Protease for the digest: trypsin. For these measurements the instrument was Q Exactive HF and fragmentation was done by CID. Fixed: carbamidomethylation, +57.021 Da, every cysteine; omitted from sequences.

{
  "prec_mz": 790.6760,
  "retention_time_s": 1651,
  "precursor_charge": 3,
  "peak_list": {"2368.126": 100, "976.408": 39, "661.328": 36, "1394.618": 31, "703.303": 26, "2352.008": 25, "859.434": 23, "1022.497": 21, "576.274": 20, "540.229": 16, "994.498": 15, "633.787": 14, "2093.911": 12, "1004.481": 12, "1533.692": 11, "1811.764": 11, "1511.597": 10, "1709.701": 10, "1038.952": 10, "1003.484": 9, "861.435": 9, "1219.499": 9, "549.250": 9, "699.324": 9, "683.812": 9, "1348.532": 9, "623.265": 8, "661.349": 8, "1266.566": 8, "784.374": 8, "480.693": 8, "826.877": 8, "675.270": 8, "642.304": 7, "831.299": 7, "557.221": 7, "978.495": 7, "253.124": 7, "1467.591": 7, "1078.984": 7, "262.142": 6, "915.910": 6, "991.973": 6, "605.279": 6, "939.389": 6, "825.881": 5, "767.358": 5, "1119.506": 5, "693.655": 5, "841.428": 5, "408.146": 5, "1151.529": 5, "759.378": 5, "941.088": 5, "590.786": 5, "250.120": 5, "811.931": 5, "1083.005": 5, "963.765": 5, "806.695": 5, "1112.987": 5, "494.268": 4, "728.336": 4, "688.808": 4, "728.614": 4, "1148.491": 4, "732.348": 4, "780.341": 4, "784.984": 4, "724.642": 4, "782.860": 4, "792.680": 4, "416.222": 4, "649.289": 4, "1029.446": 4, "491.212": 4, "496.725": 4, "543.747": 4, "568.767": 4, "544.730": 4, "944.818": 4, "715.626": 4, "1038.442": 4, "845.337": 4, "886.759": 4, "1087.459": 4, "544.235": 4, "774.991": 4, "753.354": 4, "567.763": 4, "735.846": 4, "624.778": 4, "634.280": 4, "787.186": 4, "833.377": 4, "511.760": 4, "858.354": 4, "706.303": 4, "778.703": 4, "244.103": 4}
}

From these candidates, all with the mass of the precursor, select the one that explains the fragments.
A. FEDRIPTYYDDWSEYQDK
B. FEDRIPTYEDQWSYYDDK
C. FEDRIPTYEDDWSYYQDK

The answer is B. Looking at matched b and y ions, we get 9 for A, 19 for B and 14 for C.

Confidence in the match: 99%
Marked peaks: y2 262.142; y4 540.229; y5 703.303; y7 976.408; y9 1219.499; y10 1348.532; y11 1511.597; y13 1709.701; y16 2093.911; b5 661.328; b7 859.434; b8 1022.497; b8^2 511.760; b9 1151.529; b9^2 576.274; b10 1266.566; b10^2 633.787; b11 1394.618; b14^2 915.910; y16-H2O^2 1038.442; y16-NH3^2 1038.952; b7-H2O 841.428; b8-H2O 1004.481; b9-NH3^2 567.763; b10-H2O^2 624.778; b11-H2O^2 688.808; a8 994.498; int PTYE 491.212